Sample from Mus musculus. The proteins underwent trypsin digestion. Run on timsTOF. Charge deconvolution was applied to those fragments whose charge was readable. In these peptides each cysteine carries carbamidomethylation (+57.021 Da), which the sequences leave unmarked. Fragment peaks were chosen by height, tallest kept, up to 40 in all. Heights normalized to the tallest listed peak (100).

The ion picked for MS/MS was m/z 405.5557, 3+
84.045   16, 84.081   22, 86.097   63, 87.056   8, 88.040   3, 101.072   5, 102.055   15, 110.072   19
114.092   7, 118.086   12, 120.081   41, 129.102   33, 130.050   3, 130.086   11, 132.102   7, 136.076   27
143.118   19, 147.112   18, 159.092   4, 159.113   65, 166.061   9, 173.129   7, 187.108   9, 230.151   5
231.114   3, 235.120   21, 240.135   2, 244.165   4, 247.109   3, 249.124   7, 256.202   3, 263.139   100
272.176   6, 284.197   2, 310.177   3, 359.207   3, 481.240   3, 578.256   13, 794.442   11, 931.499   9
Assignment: SVPHSIINGYK
Confidence: 90%
Modifications: none | Molecular formula: C55H87N15O16 | Calculated mass: 1213.6455 Da | Intensity explained: 49% | Protein match: Large ribosomal subunit protein uL10 (Rplp0, P14869) | Location: 236-246 | Taxon: Mus musculus | Observed mass: 1213.645 Da | Cleavage: one end was not made by the enzyme
Identified fragments: y_1+ 147.112; y_2+ 310.177; y_4+ 481.240; y_7+ 794.442; y_8+ 931.499; b_2+ 187.108; y_1-H2O+ 129.102; y_1-NH3+ 130.086; a_2+ 159.113; Imm-K-NH3 84.081; Imm-L/I 86.097; Imm-N 87.056; Imm-H 110.072; Imm-Y 136.076